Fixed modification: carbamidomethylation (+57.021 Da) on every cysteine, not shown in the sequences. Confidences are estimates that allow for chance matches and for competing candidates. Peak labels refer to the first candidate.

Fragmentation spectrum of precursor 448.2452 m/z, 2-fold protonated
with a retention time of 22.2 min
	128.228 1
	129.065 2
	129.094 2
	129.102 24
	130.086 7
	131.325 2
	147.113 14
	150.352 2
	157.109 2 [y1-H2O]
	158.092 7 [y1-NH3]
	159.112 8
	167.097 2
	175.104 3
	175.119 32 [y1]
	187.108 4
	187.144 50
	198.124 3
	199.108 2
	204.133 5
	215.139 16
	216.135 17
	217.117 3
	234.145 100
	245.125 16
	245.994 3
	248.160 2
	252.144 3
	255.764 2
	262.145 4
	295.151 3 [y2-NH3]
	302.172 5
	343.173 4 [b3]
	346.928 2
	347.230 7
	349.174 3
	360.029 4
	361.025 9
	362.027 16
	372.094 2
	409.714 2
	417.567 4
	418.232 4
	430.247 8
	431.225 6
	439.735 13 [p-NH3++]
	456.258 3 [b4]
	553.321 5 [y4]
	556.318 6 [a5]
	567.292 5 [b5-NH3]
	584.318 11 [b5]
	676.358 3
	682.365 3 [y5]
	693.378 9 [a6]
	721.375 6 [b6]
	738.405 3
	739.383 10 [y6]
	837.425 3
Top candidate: RGEIQHR [99%]
Chemical formula: C36H62N16O11
Calculated mass: 894.4784 Da
Mass error: -2.8 ppm
Explained intensity: 24%
Bond coverage: 6 of 6
From protein: DNA replication licensing factor MCM5 (MCM5, P33992)
Measured neutral mass: 894.476 Da

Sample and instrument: Source organism: Homo sapiens. The sample: strain: HEK293T; material: cells; genotype: 3x-FLAG-viperin overexpression; treatment: anti-FLAG pull-down; extract: anti-FLAG immunoprecipitation. Digested with trypsin. How were the spectra acquired? On Orbitrap Fusion, using HCD.